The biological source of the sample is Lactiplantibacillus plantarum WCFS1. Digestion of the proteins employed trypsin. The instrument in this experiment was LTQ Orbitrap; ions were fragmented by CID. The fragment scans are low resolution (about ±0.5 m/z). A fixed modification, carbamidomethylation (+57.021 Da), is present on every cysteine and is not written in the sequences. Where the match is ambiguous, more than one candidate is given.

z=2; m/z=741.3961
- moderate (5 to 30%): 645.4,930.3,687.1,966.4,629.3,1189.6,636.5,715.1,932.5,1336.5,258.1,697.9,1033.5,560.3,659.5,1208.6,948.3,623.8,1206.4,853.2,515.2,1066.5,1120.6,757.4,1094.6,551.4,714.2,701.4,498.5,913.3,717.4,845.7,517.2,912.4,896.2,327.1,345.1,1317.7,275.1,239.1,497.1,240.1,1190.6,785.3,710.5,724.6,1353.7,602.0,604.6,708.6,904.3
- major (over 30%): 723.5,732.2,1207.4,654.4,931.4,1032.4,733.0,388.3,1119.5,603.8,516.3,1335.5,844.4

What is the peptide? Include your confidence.
SSTSSTSSQLKLQK
How sure: 99%

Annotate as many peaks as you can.
258.1 = b_3-H2O or y_2-NH3; 275.1 = y_2; 345.1 = b_4-H2O; 388.3 = y_3; 516.3 = y_4; 517.2 = y_4 iso1; 551.4 = y_10-H2O^2+ or b_6; 560.3 = y_10^2+; 603.8 = y_11^2+; 629.3 = y_5; 645.4 = y_12-H2O^2+; 654.4 = y_12^2+; 697.9 = y_13^2+; 732.2 = precursor-H2O^2+; 757.4 = y_6; 844.4 = y_7; 853.2 = b_9; 931.4 = y_8; 932.5 = y_8 iso1; 948.3 = b_10-H2O; 966.4 = b_10; 1032.4 = y_9; 1033.5 = y_9 iso1; 1094.6 = b_11; 1119.5 = y_10; 1120.6 = y_10 iso1; 1189.6 = b_12-H2O or y_11-NH3; 1206.4 = y_11; 1207.4 = b_12; 1317.7 = b_13-H2O; 1335.5 = b_13; 1336.5 = b_13 iso1

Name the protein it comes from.
Cystathionine ABC transporter, substrate binding protein (lp_3214, F9UTB8), residues 32 to 45.

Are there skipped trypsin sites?
Total missed: 1 (after K11).